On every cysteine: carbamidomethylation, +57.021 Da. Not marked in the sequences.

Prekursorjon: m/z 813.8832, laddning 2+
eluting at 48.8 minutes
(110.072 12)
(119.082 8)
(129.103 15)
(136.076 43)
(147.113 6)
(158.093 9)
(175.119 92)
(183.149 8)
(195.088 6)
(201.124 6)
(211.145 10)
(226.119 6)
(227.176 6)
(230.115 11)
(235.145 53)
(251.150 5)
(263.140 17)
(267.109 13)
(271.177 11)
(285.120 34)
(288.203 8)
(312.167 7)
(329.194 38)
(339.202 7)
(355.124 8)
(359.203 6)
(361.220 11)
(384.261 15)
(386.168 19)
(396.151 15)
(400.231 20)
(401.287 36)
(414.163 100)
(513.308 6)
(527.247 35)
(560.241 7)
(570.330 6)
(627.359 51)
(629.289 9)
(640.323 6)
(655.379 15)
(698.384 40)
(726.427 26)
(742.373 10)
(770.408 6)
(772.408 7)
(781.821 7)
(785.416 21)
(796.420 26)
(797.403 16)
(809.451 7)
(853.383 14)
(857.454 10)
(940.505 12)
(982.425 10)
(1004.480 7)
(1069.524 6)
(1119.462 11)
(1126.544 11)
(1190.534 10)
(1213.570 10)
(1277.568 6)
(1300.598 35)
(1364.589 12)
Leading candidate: YVSSGEM[Oxidation]MVGGLAPGR
How sure: fairly confident
Not ruled out: YVSSGEMM[Oxidation]VGGLAPGR, doubtful
Same sequence; the site is what is uncertain.
PTMs: oxidation on M7 | Bond coverage: 6 of 15 | Taxon: Homo sapiens | Measured neutral mass: 1625.752 Da | Order taken from the database: Y1-V2, S3-M8, G10-L12, P14-G15
Labelled peaks, assuming the first: 175.119 (y1), 235.145 (a2), 627.359 (y7), 136.076 (imm(Y)), 329.194 (y3), 726.427 (y8), 400.231 (y4), 263.140 (b2), 940.505 (y10-CH4SO), 158.093 (y1-NH3), 312.167 (y3-NH3), 339.202 (int(GLAP)), 226.119 (int(APG))

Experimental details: Organism: Homo sapiens. Conditions of this sample: clinical group: histologically normal; time: adult; material: spinal cord; extract: SDS-PAGE gel protein fractionation; method: gel fractionation, LTQ Orbitrap Elite; fraction: 14. The fragmentation method was HCD.